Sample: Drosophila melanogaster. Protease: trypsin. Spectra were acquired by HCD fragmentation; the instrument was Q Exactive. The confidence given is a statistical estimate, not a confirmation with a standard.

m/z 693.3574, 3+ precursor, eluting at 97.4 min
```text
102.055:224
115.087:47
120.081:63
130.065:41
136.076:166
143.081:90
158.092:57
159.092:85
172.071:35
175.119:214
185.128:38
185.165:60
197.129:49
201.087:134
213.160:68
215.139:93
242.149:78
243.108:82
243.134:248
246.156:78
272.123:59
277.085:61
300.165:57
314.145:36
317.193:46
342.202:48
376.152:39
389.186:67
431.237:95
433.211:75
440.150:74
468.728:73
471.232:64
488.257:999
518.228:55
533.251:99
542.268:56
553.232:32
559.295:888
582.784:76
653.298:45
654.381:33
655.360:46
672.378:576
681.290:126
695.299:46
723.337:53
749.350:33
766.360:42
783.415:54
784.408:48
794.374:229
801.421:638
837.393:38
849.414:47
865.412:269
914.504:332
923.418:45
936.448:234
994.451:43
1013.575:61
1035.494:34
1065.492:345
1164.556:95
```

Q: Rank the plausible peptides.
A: AAVM[Oxidation]EYLAAEVLELAGNAAR (confidence 99%)

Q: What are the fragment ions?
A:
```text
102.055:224 [imm(E)]
115.087:47 [a2]
120.081:63 [n/a]
130.065:41 [n/a]
136.076:166 [imm(Y)]
143.081:90 [b2]
158.092:57 [y1-NH3]
159.092:85 [n/a]
172.071:35 [int GN]
175.119:214 [y1]
185.128:38 [int LA]
185.165:60 [int VL-CO]
197.129:49 [n/a]
201.087:134 [int AE]
213.160:68 [int VL]
215.139:93 [int LE-CO]
242.149:78 [b3]
243.108:82 [int AGN]
243.134:248 [int LE]
246.156:78 [y2]
272.123:59 [int AAE]
277.085:61 [int M[Oxidation]E]
300.165:57 [y3-NH3]
314.145:36 [int AGNA]
317.193:46 [y3]
342.202:48 [int EVL]
376.152:39 [int VM[Oxidation]E]
389.186:67 [b4]
431.237:95 [y4]
433.211:75 [n/a]
440.150:74 [int M[Oxidation]EY]
468.728:73 [n/a]
471.232:64 [y5-NH3]
488.257:999 [y5]
518.228:55 [b5]
533.251:99 [n/a]
542.268:56 [y6-NH3]
553.232:32 [int M[Oxidation]EYL]
559.295:888 [y6]
582.784:76 [n/a]
653.298:45 [a6]
654.381:33 [n/a]
655.360:46 [n/a]
672.378:576 [y7]
681.290:126 [b6]
695.299:46 [n/a]
723.337:53 [n/a]
749.350:33 [n/a]
766.360:42 [n/a]
783.415:54 [y8-H2O]
784.408:48 [n/a]
794.374:229 [b7]
801.421:638 [y8]
837.393:38 [n/a]
849.414:47 [n/a]
865.412:269 [b8]
914.504:332 [y9]
923.418:45 [n/a]
936.448:234 [b9]
994.451:43 [n/a]
1013.575:61 [y10]
1035.494:34 [n/a]
1065.492:345 [b10]
1164.556:95 [b11]
```

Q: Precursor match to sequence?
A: By calculation the m/z is 693.3577, which means an error of -0.5 ppm.

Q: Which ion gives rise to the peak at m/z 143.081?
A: m/z: 143.081 | Ion: b2 | Description: the first 2 residues (AA), charge 1+

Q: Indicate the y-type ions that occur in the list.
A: y1, y2, y3, y4, y5, y6, y7, y8, y9 and y10.